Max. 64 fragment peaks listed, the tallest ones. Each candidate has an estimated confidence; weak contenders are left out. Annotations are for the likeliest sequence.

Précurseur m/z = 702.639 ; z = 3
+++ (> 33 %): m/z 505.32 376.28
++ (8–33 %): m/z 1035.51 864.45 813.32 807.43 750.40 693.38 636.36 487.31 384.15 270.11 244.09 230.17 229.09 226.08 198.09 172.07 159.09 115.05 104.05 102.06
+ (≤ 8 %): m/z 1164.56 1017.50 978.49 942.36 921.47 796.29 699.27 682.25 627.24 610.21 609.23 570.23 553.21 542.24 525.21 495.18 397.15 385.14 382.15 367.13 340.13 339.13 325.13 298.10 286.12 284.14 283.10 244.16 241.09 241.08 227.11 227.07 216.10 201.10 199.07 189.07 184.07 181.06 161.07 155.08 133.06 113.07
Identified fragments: {"376.28": "y1", "505.32": "y2", "636.36": "y3", "693.38": "y4", "750.40": "y5", "807.43": "y6", "864.45": "y7", "921.47": "y8", "978.49": "y9", "1035.51": "y10", "1164.56": "y11", "244.09": "b2", "627.24": "b6", "813.32": "b7", "942.36": "b8", "487.31": "y2-18", "244.16": "y2-18^2", "1017.50": "y10-18", "226.08": "b2-18", "227.07": "b2-17", "495.18": "b5-18", "609.23": "b6-18", "610.21": "b6-17", "796.29": "b7-17", "216.10": "a2", "115.05": "int(GG)", "155.08": "int(PG)", "161.07": "int(GM-28)", "172.07": "int(GGG)", "189.07": "int(GM)", "229.09": "int(GGGG)", "270.11": "int(DPG)", "384.15": "int(PGDN)", "385.14": "int(DPGD)", "570.23": "int(PGDNW)", "699.27": "int(PGDNWE)", "102.06": "immonium E", "104.05": "immonium M", "159.09": "immonium W", "230.17": "cleaved tag"}
Candidates, best first:
#1 QDPGDNWEEGGGGGGGMEK[TMT6plex] (99%)
Intensity explained: 82%
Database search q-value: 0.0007
Protein match: Protein CDV3 homolog (CDV3, Q9UKY7)
Location: 118-136
Protein's organism: Homo sapiens
Precursor neutral mass: 2104.895 Da

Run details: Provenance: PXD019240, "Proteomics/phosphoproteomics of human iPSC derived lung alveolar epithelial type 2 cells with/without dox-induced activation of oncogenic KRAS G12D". The sample originates from Homo sapiens. Conditions of this sample: strain: iPSC line with NKX2-1 GFP and SFTPC tdTomato reporters; material: iPSC-derived alveolar epithelial type 2 cells; genotype: doxycycline-inducible KRAS G12D in AAVS1; extract: whole proteome; tmt mix: doxycycline vs vehicle. The proteins had been digested by trypsin. Spectra from Q Exactive HF-X. Where isotope peaks gave a fragment's charge, it was converted to its singly charged m/z.